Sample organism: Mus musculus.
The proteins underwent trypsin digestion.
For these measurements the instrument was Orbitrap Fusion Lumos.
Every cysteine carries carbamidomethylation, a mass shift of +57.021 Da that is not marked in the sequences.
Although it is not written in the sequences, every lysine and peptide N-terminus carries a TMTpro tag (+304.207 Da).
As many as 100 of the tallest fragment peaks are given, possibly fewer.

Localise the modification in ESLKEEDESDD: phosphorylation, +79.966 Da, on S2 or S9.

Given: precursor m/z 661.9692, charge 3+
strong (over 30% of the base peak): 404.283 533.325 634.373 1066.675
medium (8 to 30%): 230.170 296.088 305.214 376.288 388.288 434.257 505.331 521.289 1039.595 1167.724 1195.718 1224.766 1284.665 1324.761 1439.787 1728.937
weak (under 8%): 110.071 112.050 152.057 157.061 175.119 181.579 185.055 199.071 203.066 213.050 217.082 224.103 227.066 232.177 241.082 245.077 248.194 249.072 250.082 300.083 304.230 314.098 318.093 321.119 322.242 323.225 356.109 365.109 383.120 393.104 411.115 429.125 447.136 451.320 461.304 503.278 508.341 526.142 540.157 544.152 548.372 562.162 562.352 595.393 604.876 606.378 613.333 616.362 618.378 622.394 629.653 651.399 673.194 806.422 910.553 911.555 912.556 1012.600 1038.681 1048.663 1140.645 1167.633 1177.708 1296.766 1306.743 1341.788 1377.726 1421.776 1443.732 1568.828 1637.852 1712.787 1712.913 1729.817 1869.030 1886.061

There is a fit between b(3) at 634.373, b(4) at 1066.675 and b(5) at 1195.718 and S9, and none between b(3) at 634.373, b(4) at 1066.675 and b(5) at 1195.718 and S2. The modified residue is S9: ESLKEEDES(+79.97)DD.

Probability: 0.99
Peak annotations: {"634.37": "b(3)", "1066.68": "b(4)", "1195.72": "b(5)", "1324.76": "b(6)", "1439.79": "b(7)", "305.21": "cleaved tag", "521.29": "b(2)", "434.26": "b(1)", "1167.72": "a(5)", "318.09": "y(3)-H3PO4", "1296.77": "a(6)", "1038.68": "a(4)", "503.28": "b(2)-H2O", "1421.78": "b(7)-H2O", "1306.74": "b(6)-H2O", "1568.83": "b(8)", "616.36": "b(3)-H2O", "562.16": "y(5)-H3PO4", "606.38": "a(3)", "806.42": "KEED internal", "1177.71": "b(5)-H2O", "1048.66": "b(4)-H2O", "1637.85": "b(9)-H3PO4", "249.07": "y(2)", "447.14": "y(4)-H3PO4"}